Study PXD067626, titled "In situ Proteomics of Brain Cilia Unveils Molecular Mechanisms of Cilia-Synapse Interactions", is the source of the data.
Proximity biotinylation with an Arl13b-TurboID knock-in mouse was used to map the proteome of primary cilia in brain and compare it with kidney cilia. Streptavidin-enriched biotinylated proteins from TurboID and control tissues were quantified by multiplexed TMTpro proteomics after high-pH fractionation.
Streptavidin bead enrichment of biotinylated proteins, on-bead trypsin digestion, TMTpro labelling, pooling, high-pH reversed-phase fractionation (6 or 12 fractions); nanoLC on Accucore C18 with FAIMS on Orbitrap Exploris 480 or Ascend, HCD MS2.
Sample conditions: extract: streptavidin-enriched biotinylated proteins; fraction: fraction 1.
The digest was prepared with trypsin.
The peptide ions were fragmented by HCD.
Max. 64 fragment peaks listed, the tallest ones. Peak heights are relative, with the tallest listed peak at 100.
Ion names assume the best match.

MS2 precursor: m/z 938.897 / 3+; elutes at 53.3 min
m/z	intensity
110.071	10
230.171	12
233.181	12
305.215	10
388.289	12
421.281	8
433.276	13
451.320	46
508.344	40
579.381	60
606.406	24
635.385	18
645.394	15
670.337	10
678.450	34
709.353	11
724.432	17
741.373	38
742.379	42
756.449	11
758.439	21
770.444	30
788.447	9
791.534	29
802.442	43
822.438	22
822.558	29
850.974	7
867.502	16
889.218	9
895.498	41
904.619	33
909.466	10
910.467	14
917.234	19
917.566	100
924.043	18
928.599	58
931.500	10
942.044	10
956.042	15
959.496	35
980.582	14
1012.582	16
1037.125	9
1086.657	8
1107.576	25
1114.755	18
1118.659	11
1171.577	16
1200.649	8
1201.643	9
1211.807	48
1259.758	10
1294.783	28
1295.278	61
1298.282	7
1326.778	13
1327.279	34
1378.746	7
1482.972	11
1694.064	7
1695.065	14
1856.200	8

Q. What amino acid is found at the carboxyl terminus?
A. Lysine, i.e. K.

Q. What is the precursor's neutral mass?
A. In daltons, 2813.669, from (m/z − 1.00728) × 3.

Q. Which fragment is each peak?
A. y1 451.320 | y2 508.344 | y3 579.381 | y4 678.450 | y5 791.534 | y6 904.619 | y8 1114.755 | y9 1211.807 | y9 2+ 606.406 | y10 2+ 822.558 | y12 1856.200 | y12 2+ 928.599 | b1 433.276 | b3 709.353 | b4 822.438 | b5 959.496 | b7 1171.577 | b8 2+ 802.442 | b9 2+ 850.974 | b11 2+ 956.042 | b12 2+ 1012.582 | b14 2+ 1118.659 | b4-CH4SO 758.439 | b5-CH4SO 895.498 | b7-CH4SO 1107.576 | a5 931.500 | precursor-CH4SO 3+ 917.566 | int PPIL 421.281 | int PDK(+304.21) 645.394 | imm. H 110.071 | whole tag 305.215

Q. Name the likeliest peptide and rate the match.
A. (+304.21)-QM(+15.99)ELHPDK(+304.21)PPILLVAGK(+304.21)
Estimated probability: 0.99

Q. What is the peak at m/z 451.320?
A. m/z 451.320 is identified as y1, representing the last residue (K), charge 1+.

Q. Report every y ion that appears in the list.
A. y1, y2, y3, y4, y5, y6, y8, y9, y10 and y12.

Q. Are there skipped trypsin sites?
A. No missed cleavages.

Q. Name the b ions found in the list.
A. b1, b3, b4, b5, b7, b8, b9, b11, b12 and b14.